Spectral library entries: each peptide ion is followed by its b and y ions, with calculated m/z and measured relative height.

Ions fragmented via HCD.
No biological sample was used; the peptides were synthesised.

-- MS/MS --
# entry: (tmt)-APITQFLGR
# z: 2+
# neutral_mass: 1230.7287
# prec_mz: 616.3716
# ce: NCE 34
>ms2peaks
pic 175.119 / 19 y1, pic 232.140 / 4 y2, pic 301.207 / 100 b1, pic 345.224 / 3 y3, pic 398.260 / 3 b2, pic 466.272 / 5 y8 2+,
pic 492.293 / 4 y4, pic 511.344 / 13 b3, pic 612.392 / 7 b4, pic 620.352 / 5 y5, pic 721.399 / 10 y6, pic 740.450 / 26 b5,
pic 834.483 / 3 y7, pic 887.519 / 17 b6, pic 931.536 / 96 y8, pic 1000.603 / 7 b7, pic 1057.624 / 8 b8

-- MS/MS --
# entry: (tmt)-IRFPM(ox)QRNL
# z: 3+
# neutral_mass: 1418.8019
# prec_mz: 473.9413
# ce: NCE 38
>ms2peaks
pic 132.102 / 13 y1, pic 246.145 / 5 y2, pic 250.181 / 100 b2 2+, pic 323.716 / 21 b3 2+, pic 343.254 / 28 b1, pic 372.242 / 6 b4 2+,
pic 387.700 / 5 y6 2+, pic 402.246 / 14 y3, pic 445.760 / 13 b5 2+, pic 499.355 / 6 b2, pic 509.789 / 13 b6 2+, pic 530.305 / 48 y4,
pic 677.340 / 7 y5, pic 774.393 / 9 y6

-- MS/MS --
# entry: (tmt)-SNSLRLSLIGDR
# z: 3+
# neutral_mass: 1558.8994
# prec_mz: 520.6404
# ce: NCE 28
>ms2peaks
pic 175.119 / 58 y1, pic 347.167 / 7 y3, pic 394.235 / 16 b5 2+, pic 431.245 / 2 b2, pic 460.251 / 11 y4, pic 494.293 / 4 b7 2+,
pic 518.277 / 11 b3, pic 521.822 / 2 y9 2+, pic 550.835 / 13 b8 2+, pic 565.338 / 2 y10 2+, pic 573.336 / 7 y5, pic 607.377 / 18 b9 2+,
pic 622.359 / 2 y11 2+, pic 631.361 / 7 b4, pic 635.888 / 9 b10 2+, pic 660.367 / 18 y6, pic 693.401 / 100 b11 2+, pic 773.452 / 13 y7

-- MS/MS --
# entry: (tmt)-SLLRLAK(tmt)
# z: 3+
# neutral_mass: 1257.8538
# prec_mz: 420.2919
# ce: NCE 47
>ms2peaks
pic 317.202 / 100 b1, pic 350.239 / 18 b4 2+, pic 358.753 / 2 y4 2+, pic 376.276 / 53 y1, pic 406.781 / 1 b5 2+, pic 415.295 / 5 y5 2+,
pic 430.286 / 96 b2, pic 442.300 / 2 b6 2+, pic 447.313 / 55 y2, pic 471.837 / 1 y6 2+, pic 543.370 / 27 b3, pic 560.397 / 36 y3,
pic 699.471 / 8 b4, pic 812.556 / 2 b5